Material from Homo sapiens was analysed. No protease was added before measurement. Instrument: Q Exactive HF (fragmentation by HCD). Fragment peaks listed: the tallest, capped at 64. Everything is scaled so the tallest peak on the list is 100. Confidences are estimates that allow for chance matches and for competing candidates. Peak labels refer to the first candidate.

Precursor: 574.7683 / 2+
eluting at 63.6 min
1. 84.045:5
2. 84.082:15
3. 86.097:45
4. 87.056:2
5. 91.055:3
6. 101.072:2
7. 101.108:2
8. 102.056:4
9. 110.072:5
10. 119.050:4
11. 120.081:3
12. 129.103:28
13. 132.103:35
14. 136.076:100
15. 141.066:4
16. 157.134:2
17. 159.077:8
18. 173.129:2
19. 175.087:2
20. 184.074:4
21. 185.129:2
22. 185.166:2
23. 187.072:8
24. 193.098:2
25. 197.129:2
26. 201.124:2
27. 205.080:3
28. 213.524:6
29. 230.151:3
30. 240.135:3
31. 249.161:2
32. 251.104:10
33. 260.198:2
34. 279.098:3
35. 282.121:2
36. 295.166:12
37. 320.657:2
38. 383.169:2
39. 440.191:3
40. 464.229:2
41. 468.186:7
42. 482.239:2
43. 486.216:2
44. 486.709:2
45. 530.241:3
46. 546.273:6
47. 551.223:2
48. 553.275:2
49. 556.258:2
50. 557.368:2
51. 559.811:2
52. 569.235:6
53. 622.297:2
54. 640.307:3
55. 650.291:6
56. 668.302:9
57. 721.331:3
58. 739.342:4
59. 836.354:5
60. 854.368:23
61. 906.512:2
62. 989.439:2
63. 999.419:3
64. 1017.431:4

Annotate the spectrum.
84.05 [imm. E-H2O] | 86.10 [imm. L/I] | 102.06 [imm. E] | 110.07 [imm. H] | 132.10 [y1] | 136.08 [imm. Y] | 159.08 [a2] | 173.13 [internal TV-CO] | 187.07 [b2] | 201.12 [internal TV] | 251.10 [internal DY-CO] | 279.10 [internal DY] | 282.12 [internal SGH] | 295.17 [y2] | 383.17 [internal SGHT] | 440.19 [a5] | 468.19 [b5] | 551.22 [b6-H2O] | 569.24 [b6] | 640.31 [a7] | 650.29 [b7-H2O] | 668.30 [b7] | 721.33 [b8-H2O] | 739.34 [b8] | 836.35 [b9-H2O] | 854.37 [b9] | 989.44 [a10] | 999.42 [b10-H2O] | 1017.43 [b10]

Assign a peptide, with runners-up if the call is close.
GESGHTVADYL
ID confidence: secure

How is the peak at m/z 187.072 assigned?
The m/z 187.072 peak is b2, meaning the first 2 residues (GE), charge 1+.

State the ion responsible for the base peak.
Peak m/z 136.076 -> imm. Y: the immonium ion of tyrosine.

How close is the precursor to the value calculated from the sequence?
theoretical_mz=574.7646; error=+6.5 ppm.

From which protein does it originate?
Dual specificity tyrosine-phosphorylation-regulated kinase 1A (DYRK1A, Q13627), residues 440 to 450.